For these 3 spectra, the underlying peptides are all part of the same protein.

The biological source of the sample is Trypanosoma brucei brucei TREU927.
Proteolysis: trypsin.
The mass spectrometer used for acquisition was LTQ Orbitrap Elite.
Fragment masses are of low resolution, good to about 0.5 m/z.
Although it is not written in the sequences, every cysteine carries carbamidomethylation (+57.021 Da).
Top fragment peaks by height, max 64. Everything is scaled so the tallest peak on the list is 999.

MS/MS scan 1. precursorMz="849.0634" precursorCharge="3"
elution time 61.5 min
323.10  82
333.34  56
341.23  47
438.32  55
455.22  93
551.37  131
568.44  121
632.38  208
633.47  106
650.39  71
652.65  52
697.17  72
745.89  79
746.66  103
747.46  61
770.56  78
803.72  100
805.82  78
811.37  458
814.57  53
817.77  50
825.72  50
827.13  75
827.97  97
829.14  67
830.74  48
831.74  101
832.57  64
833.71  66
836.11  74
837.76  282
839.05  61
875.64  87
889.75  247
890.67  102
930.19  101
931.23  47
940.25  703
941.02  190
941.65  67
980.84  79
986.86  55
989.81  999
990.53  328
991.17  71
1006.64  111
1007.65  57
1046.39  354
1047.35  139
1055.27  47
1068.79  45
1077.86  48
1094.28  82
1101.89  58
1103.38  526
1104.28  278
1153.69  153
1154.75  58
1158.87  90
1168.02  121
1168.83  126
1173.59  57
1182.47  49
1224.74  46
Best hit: NPENIVTTADEHAFMQDWISAR (99%)
Identified fragments:
  989.81 y17++
  940.25 y16++
  1103.38 y19++
  811.37 y21+++
  1046.39 y18++
  889.75 y15++
  632.38 y5+
  1153.69 y9+
  551.37 b5-NH3+
  568.44 b5+
  1168.02 y20++
  1006.64 y8+
  633.47 y5+ M+1
  803.72 y13++
  455.22 b4+
  1158.87 y20-H2O++
  875.64 y7+
  1094.28 y19-H2O++
  745.89 y12++
  770.56 b14++
  836.11 b15++
  650.39 b6-NH3+
  839.05 y14++
  1154.75 y9+ M+1
  1007.65 y8+ M+1
  333.34 y3+
  341.23 b3+
  1224.74 y10+

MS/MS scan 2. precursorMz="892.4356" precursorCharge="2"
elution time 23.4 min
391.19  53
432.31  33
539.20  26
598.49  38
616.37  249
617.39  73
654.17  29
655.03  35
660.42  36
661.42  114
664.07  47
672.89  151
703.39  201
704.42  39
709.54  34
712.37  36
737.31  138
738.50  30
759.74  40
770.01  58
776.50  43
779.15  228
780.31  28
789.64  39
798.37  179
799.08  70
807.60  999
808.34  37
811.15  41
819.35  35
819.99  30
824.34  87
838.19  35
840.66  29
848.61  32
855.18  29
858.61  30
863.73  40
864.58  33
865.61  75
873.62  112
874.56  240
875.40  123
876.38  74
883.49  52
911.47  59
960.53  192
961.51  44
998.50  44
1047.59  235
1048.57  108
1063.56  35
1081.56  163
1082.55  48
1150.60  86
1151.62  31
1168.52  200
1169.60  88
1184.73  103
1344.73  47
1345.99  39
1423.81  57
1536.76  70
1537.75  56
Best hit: GIGPDCHSSGLSPSALTK (99%)
Identified fragments:
  807.60 y16++
  616.37 y6+
  1047.59 y11+
  779.15 y15++
  703.39 y7+
  1168.52 b12+
  960.53 y10+
  798.37 y16-H2O++ or y8-H2O+
  1081.56 b11+
  672.89 y13++
  737.31 b7+
  873.62 y9+
  1048.57 y11+ M+1
  1184.73 y12+
  1169.60 b12+ M+1
  824.34 b8+
  1150.60 b12-H2O+
  617.39 y6+ M+1
  1536.76 b16+
  911.47 b9+
  1537.75 b16+ M+1
  1082.55 b11+ M+1
  1344.73 y13+
  961.51 y10+ M+1
  704.42 y7+ M+1
  1063.56 b11-H2O+
  432.31 y4+
  1151.62 b12-H2O+ M+1
  738.50 b7+ M+1

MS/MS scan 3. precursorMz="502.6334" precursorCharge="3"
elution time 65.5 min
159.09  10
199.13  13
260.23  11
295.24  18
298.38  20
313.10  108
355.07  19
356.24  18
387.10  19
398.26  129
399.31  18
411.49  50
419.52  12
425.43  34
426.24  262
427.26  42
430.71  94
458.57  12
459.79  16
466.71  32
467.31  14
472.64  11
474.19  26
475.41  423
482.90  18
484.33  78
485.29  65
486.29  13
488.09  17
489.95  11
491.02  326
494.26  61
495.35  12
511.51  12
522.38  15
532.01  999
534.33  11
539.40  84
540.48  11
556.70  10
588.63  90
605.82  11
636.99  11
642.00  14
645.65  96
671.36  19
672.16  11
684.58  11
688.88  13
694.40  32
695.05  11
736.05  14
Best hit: ESNLIQLLVALHR (99%)
Identified fragments:
  532.01 y9++
  475.41 y8++
  426.24 b4-H2O+
  313.10 b3-H2O+
  645.65 y11++
  430.71 y11+++
  588.63 y10++
  539.40 b5-H2O+
  411.49 y7++
  425.43 y3+
  540.48 b5-H2O+ M+1

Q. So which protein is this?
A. Uncharacterized protein (Tb10.6k15.1200, Q38A53).

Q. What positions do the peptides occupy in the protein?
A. GIGPDCHSSGLSPSALTK (115-132), ESNLIQLLVALHR (331-343), NPENIVTTADEHAFMQDWISAR (450-471).

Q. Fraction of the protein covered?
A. 53 of 537 residues; coverage 10%.